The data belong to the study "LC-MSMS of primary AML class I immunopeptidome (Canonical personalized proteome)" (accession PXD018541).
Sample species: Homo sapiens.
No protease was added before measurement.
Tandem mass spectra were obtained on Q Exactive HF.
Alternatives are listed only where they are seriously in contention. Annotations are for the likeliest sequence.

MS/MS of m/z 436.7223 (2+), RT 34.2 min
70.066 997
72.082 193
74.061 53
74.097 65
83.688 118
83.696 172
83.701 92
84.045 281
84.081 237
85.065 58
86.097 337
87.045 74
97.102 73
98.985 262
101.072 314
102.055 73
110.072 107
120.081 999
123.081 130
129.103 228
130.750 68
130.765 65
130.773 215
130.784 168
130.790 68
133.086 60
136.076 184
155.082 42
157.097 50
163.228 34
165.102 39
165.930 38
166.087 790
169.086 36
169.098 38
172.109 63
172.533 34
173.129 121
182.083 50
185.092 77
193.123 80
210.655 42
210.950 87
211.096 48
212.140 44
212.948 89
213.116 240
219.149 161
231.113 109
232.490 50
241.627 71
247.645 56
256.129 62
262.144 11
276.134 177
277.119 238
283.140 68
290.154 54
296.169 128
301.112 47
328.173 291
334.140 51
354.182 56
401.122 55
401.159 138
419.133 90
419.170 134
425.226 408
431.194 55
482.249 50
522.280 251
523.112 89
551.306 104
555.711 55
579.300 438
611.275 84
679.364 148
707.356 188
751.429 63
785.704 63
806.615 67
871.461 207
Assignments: y1 +F (166.087), b4 (328.173), b5 +P (425.226), b5^2 (213.116), b6 +P (522.280), b7 +G (579.300), b7^2 (290.154), b8 +Q (707.356), b8^2 (354.182), y2-H2O (276.134), y2-NH3 (277.119), y3-NH3 (334.140), y4-NH3 (431.194), a7 (551.306), a8 (679.364), internal-GP (155.082), internal-PGQ (283.140), immonium P (70.066), immonium Q-NH3 (84.045), immonium Q (101.072), immonium F (120.081)
Candidate peptides:
1. GRGGPPGQF, 98%
Modifications: none; Chemical formula: C38H57N13O11; Calculated mass: 871.4300 Da; Explained intensity: 51%; Bonds covered: 5 of 8; Species: Homo sapiens